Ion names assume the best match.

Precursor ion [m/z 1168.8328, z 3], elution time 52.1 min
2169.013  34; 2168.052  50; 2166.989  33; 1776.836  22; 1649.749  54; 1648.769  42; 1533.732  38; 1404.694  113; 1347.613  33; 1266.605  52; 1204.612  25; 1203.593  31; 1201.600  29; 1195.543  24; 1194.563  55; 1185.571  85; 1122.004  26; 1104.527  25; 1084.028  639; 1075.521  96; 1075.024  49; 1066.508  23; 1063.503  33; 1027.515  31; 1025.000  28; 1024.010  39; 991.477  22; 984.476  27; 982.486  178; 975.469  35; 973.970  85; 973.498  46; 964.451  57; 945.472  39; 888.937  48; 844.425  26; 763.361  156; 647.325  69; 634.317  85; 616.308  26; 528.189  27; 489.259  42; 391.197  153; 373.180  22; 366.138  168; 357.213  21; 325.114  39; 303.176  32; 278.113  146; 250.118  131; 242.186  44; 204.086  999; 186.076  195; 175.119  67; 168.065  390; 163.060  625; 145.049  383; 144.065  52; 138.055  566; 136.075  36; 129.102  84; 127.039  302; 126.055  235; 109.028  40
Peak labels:
- 204.086: HexNAc oxonium
- 1084.028: Y1^2+
- 138.055: HexNAc fragment oxonium
- 168.065: HexNAc-2H2O oxonium
- 186.076: HexNAc-H2O oxonium
- 982.486: Y0^2+
- 366.138: HexHexNAc oxonium
- 763.361: b6
- 391.197: b3
- 278.113: b2
- 250.118: a2
- 1185.571: Y2^2+
- 634.317: b5
- 647.325: y5
- 175.119: y1
- 144.065: HexNAc fragment oxonium
- 1266.605: Y3^2+
- 973.498: b8
- 242.186: int(LK)
- 489.259: y3
- 136.075: immonium Y
- 1347.613: Y4^2+
- 303.176: y2
- 1203.593: b10
- 1201.600: y10
- 528.189: Hex2HexNAc oxonium
- 616.308: b5-18
- 1104.527: b9
- 991.477: y8
- 357.213: int(LKD)
Sequence: NYLKDEPIMVN[+1540.5285]GTWQR, probable, 90%
Formula: C145H230N26O71S | Theoretical neutral mass: 3503.4907 Da | Precursor mass error: -4.0 ppm | Explained intensity: 61% | Cleavages seen: 11 of 15 | Protein match: Purple acid phosphatase (Dmel\CG1637, Q9VZ58) | Taxon: Drosophila melanogaster | Measured neutral mass: 3503.477 Da | Order taken from the database: N1-Y2, K4-D5, P7-I8, G12-T13

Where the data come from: Taxonomy: Drosophila melanogaster. Proteolysis was carried out with trypsin. Data were collected with HCD fragmentation on Q Exactive.